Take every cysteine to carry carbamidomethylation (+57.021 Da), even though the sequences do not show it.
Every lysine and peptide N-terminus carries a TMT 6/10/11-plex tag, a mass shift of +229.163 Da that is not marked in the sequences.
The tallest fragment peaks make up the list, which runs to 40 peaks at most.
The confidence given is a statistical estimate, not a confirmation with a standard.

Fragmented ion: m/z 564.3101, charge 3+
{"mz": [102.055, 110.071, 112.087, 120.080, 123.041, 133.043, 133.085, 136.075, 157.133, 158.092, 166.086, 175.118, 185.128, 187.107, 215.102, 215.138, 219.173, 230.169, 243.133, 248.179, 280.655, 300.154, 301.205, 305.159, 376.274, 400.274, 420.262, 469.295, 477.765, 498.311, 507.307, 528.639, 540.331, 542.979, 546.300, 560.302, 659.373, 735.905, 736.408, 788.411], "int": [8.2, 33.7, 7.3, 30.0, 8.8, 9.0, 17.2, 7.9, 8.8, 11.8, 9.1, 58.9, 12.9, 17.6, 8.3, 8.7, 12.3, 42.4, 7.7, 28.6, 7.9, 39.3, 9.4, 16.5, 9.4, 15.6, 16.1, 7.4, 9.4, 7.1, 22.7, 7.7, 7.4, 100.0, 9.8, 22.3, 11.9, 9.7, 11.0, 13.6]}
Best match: AVCVEAGM(+15.99)IALRR
Assignment confidence: 99%
Mods: oxidation on M8; Formula: C68[13C]4H128N21[15N]O20S2; Calculated mass: 1689.9221 Da; Cleavages seen: 6 of 12; Protein match: 26S proteasome regulatory subunit 6A (Psmc3, O88685); Species: Mus musculus
Identified fragments: imm(E) 102.055, imm(R-NH3) 112.087, imm(C(cam)) 133.043, y(1)-NH3 158.092, y(1) 175.118, whole tag 230.169, int(VEA) 300.154, b(1) 301.205, b(2) 400.274, y(4)-NH3 498.311, p-CH4SO+++ 542.979, b(3) 560.302, b(4) 659.373, b(5) 788.411

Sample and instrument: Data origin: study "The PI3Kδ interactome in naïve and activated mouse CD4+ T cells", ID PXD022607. The sample analysed here came from Mus musculus. Sample details: material: CD4+ T cell blasts; extract: streptavidin affinity purification; mixed: p110δ-AviTag vs control pull-down, unstimulated vs TCR-stimulated. The sample was digested using trypsin. Run on Q Exactive Plus, fragmented with HCD.